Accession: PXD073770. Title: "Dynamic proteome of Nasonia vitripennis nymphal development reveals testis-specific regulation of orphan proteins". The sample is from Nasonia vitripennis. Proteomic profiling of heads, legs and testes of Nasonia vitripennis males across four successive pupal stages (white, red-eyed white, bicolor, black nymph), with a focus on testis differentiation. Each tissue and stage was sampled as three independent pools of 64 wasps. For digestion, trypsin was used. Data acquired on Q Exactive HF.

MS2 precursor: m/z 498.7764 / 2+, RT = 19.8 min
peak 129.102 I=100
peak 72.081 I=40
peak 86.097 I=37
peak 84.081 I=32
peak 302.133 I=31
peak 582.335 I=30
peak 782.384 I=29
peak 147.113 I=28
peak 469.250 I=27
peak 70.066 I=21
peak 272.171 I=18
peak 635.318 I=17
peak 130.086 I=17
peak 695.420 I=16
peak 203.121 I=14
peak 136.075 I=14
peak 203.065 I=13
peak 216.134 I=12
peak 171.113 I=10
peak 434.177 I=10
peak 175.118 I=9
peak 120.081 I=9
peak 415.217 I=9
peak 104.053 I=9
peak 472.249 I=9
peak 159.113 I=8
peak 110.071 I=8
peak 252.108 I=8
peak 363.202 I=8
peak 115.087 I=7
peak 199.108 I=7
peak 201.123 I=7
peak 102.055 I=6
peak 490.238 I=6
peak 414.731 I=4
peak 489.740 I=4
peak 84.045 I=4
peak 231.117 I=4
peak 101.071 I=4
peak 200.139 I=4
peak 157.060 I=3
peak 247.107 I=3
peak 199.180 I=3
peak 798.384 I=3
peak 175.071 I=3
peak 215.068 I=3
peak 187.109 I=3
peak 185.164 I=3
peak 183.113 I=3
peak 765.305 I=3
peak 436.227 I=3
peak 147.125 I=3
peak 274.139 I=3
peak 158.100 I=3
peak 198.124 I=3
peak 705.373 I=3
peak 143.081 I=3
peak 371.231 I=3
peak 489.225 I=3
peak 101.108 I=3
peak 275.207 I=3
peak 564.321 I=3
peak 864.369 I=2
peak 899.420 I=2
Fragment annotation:
  72.081 immonium V
  84.081 immonium K-NH3
  86.097 immonium L/I
  101.108 immonium K
  110.071 immonium H
  129.102 y1-H2O
  130.086 y1-NH3
  147.113 y1
  175.071 a2
  203.065 b2
  274.139 a3
  302.133 b3
  415.217 b4
  469.250 y5
  582.335 y6
  695.420 y7
Ranking:
#1 SDVIIGAGHK (0.99)
Formula: C43H73N13O14 | Calculated monoisotopic mass: 995.5400 Da | Precursor error: -1.8 ppm | Explained intensity: 55% | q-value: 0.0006 | Source protein: Importin N-terminal domain-containing protein (100121570, A0A7M7G6M4) | Location: 786-795 | Protein's organism: Nasonia vitripennis | Precursor neutral mass: 995.538 Da
Another precursor seems to contribute: SKFYAEPR, 2+, precursor 499.26. Ions: y1 175.118, b2 216.134, y2 272.171, b3 363.202, y4 472.249, y5 635.318, y6 782.384